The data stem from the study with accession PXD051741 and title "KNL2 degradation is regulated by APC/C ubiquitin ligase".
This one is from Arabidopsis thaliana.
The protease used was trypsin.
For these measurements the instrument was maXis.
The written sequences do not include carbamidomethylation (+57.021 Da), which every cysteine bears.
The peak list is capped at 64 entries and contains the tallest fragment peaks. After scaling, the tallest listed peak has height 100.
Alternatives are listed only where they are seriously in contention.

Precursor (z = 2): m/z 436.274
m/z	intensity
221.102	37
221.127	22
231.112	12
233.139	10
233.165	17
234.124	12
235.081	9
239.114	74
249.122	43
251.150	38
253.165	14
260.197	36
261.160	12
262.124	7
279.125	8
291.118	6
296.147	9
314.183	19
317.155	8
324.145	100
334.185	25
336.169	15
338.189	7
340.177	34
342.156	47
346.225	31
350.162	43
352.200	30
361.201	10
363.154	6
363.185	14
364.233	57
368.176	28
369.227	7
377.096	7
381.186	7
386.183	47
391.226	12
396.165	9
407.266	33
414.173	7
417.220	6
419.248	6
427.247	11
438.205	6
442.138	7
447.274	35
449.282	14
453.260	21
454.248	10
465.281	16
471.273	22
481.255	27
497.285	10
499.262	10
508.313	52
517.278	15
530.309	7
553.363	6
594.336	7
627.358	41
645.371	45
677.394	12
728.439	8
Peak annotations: y2 at 260.197 | y3 at 407.266 | y4 at 508.313 | y5 at 645.371 | b3 at 364.233 | b4 at 465.281 | y5-18 at 627.358 | y5-18^2 at 314.183 | b3-18 at 346.225 | b4-18 at 447.274 | b5-18 at 594.336 | internal IHT-18 at 334.185 | internal IHT at 352.200 | internal HTF at 386.183 | internal IHTF at 499.262
Top candidate: LIHTFIK - very likely
Elemental formula: C43H70N10O9; Intensity explained: 35%; Bonds covered: 4 of 6; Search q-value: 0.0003; Measured neutral mass: 870.533 Da; Stretches of unproven order: I6-K7